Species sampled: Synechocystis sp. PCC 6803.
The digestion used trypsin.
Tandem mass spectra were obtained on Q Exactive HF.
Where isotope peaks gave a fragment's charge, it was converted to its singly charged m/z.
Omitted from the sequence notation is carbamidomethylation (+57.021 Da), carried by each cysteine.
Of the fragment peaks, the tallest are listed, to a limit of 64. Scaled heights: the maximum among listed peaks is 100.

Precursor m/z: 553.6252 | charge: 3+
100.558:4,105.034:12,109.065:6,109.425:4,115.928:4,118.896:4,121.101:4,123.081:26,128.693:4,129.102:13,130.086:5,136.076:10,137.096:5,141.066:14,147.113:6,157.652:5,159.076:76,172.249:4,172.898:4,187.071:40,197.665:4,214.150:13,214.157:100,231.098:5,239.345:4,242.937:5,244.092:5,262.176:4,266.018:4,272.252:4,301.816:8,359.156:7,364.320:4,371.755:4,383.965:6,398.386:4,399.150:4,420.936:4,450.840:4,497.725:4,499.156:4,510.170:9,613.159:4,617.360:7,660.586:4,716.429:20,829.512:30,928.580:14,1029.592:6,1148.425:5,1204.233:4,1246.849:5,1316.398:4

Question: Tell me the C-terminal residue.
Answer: Lysine [K].

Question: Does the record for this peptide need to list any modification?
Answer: No, there is none to report.

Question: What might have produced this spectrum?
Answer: DAGETEQVIVDQVKK
Reliability: confident, 99%

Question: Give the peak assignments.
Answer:
ion	m/z
y1-H2O	129.102
y1-NH3	130.086
y1	147.113
a2	159.076
b2	187.071
b3	244.092
TEQ internal	359.156
y5	617.360
y6	716.429
y7	829.512
y8	928.580

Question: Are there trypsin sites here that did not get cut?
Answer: No cut occurred after K14, so the count is 1.